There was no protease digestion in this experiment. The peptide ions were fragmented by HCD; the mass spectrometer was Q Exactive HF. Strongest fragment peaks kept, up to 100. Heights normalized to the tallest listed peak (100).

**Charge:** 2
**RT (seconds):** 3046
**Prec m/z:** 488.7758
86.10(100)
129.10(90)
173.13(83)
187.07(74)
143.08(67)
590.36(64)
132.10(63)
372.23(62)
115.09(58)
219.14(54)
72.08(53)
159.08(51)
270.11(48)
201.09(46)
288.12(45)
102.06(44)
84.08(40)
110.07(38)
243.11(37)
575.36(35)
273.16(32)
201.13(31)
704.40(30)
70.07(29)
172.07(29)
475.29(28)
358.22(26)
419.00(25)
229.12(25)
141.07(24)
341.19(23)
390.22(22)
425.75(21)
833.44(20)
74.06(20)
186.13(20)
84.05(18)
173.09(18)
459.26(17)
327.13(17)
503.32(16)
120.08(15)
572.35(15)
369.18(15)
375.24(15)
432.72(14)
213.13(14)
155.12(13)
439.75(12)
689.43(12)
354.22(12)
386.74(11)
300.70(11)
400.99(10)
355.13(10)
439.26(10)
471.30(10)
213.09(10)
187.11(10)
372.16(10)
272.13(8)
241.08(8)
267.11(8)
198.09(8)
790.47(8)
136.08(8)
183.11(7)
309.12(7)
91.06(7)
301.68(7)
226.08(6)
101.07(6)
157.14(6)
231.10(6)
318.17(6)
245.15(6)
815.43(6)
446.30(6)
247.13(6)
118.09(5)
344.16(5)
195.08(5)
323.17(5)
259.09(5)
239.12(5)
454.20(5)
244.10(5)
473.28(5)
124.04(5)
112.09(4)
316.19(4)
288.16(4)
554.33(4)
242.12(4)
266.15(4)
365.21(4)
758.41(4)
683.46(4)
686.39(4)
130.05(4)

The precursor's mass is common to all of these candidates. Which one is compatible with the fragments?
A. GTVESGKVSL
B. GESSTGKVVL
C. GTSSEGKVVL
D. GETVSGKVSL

Result: D, GETVSGKVSL. The number of matched b and y ions is 7 for A, 3 for B, 2 for C and 10 for D.

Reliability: confident, 99%
Identified fragments:
mz,ion
72.08,V immonium
74.06,T immonium
84.05,E-H2O immonium
84.08,K-NH3 immonium
86.10,L/I immonium
102.06,E immonium
132.10,y1
159.08,a2
187.07,b2
201.13,y2-H2O
219.14,y2
270.11,b3-H2O
273.16,int. SGK
288.12,b3
288.16,int. TVS
369.18,b4-H2O
372.23,int. VSGK
386.74,y8-H2O++
446.30,y4
503.32,y5
572.35,y6-H2O
590.36,y6
689.43,y7
758.41,b8
790.47,y8